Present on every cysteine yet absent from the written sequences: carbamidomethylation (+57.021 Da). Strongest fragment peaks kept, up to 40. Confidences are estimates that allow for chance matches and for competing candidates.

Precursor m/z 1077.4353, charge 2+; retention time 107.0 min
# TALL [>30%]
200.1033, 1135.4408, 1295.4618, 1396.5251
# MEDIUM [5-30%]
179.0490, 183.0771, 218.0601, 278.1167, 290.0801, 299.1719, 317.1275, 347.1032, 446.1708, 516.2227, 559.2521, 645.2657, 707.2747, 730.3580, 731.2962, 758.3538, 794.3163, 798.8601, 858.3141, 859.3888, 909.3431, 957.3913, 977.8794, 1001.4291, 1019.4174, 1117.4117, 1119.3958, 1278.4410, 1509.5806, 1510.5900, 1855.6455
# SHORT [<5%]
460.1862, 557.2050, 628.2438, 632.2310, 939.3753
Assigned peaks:
179.0490 y1
183.0771 b2-NH3
200.1033 b2
218.0601 GC internal
278.1167 y2
290.0801 CE internal
299.1719 b3
317.1275 VGC internal
347.1032 GCE internal
446.1708 VGCE internal
460.1862 GCEI internal
516.2227 b5
628.2438 b6-NH3
645.2657 b6
707.2747 y5
730.3580 a7
758.3538 b7
794.3163 y6
859.3888 b8
909.3431 y7
977.8794 y16^2
1001.4291 b9-H2O
1019.4174 b9
1117.4117 y9-H2O
1135.4408 y9
1278.4410 y10-NH3
1295.4618 y10
1396.5251 y11
1509.5806 y12
1510.5900 y12 isotope
Plausible peptides:
- AQVGCEITCPEN(+0.98)SHYEVC: 99%
Modified residues: deamidation on N12
Chemical formula: C87H132N24O34S3
Theoretical neutral mass: 2152.8500 Da
Mass error: +2.8 ppm
Bond coverage: 12 of 17
Organism: Homo sapiens
Measured neutral mass: 2152.856 Da
Stretches of unproven order: A1-Q2, G4-C5, P10-E11, H14-E16

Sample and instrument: The sample was sourced from Homo sapiens. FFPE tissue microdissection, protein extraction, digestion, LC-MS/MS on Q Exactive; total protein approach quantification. Sample details: material: colorectal tissue, microdissected cells (FFPE); clinical group: adenoma. Ions fragmented via HCD.